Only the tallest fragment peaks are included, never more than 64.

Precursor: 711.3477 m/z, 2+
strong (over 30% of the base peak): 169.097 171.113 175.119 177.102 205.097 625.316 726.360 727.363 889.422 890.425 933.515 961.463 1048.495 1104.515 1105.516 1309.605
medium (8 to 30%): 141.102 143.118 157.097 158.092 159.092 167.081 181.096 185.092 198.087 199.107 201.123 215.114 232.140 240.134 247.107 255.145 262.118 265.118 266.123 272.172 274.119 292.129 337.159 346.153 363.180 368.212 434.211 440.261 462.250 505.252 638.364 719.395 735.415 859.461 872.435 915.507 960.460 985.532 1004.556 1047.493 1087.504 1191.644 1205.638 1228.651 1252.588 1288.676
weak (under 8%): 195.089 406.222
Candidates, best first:
- LGFGSAYTYVMGR 99%
PTMs: none | Molecular formula: C65H96N16O18S | Theoretical neutral mass: 1420.6809 Da | Precursor error: -0.1 ppm | Share of listed intensity explained: 30% | Bonds covered: 10 of 12 | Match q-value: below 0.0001 | Protein: Solute carrier family 15 member 1 (SLC15A1, F6SG69) | Location: 547-559 | Organism: Equus caballus
Assignments: 143.12 a2, 158.09 y1-NH3, 171.11 b2, 175.12 y1, 215.11 y2-NH3, 232.14 y2, 262.12 internal GFG, 274.12 internal FGS-H2O, 292.13 internal FGS, 346.15 y3-NH3, 363.18 y3, 462.25 y4, 625.32 y5, 726.36 y6, 889.42 y7, 1047.49 y9, 1104.52 y10

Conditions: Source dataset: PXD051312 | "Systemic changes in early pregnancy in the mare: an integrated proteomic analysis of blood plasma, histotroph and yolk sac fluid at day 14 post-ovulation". The sample comes from Equus caballus. Proteins were cut into peptides with trypsin. Fragmentation used: HCD.